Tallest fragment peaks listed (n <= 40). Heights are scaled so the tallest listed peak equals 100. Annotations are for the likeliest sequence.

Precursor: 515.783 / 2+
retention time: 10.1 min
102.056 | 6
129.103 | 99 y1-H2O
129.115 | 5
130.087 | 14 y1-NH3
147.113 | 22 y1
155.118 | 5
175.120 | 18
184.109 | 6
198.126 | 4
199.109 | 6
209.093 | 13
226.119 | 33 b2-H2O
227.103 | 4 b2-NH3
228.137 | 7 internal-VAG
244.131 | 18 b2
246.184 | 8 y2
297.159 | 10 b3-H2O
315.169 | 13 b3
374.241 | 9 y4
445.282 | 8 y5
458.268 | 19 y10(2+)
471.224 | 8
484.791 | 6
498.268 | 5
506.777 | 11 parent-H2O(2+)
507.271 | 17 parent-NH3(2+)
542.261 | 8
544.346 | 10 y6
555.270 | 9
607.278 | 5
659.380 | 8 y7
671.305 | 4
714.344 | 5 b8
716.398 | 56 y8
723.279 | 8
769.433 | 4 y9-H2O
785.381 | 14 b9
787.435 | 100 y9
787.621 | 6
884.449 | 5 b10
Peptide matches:
#1 DKAGDVAGAVK	confident, 99%
Molecular formula: C43H75N13O16; Bonds covered: 10 of 10; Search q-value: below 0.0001; From protein: Pilus assembly protein PilF (C3Y92_10110, A0A4P6HQ97); Neutral mass: 1029.551 Da

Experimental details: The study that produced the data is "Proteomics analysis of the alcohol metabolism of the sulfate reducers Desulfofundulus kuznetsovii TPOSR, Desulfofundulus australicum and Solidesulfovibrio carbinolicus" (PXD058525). Sample conditions: material: cells; genotype: wild type; treatment: electron donor: methanol; dose: 20 mM; medium: sulfate basal medium with cobalt and vitamin B12; time: mid-exponential phase. Cleavage enzyme: trypsin. MS/MS on Orbitrap Exploris 480, fragmentation by HCD.